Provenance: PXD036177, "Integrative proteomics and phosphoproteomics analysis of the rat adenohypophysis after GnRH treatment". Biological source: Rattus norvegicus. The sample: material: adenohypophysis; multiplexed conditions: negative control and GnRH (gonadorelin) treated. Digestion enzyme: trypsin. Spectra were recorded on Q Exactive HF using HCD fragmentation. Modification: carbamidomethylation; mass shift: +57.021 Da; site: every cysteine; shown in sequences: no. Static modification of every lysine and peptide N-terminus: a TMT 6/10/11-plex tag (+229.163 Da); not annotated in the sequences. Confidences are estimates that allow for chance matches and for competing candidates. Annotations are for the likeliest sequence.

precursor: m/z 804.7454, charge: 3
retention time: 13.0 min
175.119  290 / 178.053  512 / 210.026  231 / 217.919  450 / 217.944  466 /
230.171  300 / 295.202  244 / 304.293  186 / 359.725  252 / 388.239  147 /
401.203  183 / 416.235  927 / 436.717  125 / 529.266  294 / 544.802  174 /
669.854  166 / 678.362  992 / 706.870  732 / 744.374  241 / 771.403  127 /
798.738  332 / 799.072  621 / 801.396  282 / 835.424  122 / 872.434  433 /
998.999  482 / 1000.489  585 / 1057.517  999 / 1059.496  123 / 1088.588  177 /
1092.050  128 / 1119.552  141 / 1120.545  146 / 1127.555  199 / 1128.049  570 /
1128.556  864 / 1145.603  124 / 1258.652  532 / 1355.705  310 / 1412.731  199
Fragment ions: 175.119: y1, 230.171: intact tag, 295.202: y3^2, 359.725: y4^2, 388.239: a2, 416.235: b2, 544.802: y8^2, 669.854: y11-NH3^2, 678.362: y11^2, 706.870: y12^2, 744.374: b6, 798.738: precursor-H2O^3, 799.072: precursor-NH3^3, 801.396: b7, 872.434: b8, 998.999: y19^2, 1000.489: b9, 1057.517: b10, 1088.588: y8, 1119.552: b20^2, 1145.603: y9, 1258.652: y10, 1355.705: y11, 1412.731: y12
Peptide matches:
- GEP[Oxidation]GSAGAQGPP[Oxidation]GPSGEEGKR - 70%